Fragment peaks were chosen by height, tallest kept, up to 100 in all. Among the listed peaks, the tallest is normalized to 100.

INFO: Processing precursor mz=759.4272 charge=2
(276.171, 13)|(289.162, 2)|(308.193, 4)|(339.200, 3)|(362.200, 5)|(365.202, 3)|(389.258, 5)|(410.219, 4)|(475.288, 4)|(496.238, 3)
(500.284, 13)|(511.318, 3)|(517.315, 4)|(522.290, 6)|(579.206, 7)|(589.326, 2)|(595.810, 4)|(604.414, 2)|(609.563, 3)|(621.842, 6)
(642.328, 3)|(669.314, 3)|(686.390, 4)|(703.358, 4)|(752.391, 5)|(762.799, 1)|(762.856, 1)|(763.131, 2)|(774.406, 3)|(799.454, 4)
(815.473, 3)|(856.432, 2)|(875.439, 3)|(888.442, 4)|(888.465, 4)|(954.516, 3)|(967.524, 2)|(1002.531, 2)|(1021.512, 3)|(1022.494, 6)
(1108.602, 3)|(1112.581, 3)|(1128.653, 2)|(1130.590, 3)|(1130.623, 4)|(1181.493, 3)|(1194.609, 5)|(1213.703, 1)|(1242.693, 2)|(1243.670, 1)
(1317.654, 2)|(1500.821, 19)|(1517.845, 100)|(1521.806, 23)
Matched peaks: 276.171 -> b2 | 362.200 -> y3 | 389.258 -> b3 | 475.288 -> y4 | 500.284 -> b4-17 | 517.315 -> b4 | 522.290 -> b9^2 | 589.326 -> y5 | 621.842 -> y11^2 | 774.406 -> y7 | 815.473 -> b7 | 888.442 -> y8 | 1112.581 -> y10-17 | 1242.693 -> y11 | 1517.845 -> p
Assignment: FKIQLNANNITNK
Confidence in the match: 99%
Next best: -
Chemical formula: C67H112N20O20 | Intensity explained: 52% | Backbone bonds with an ion: 9 of 12 | Order not shown by the fragments: F1-K2, T11-K13

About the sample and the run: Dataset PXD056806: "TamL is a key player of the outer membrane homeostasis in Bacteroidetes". In terms of species, the sample is from Flavobacterium johnsoniae. Sample conditions: medium: CYE medium. Proteolytic enzyme: trypsin. MS/MS acquired on timsTOF Pro.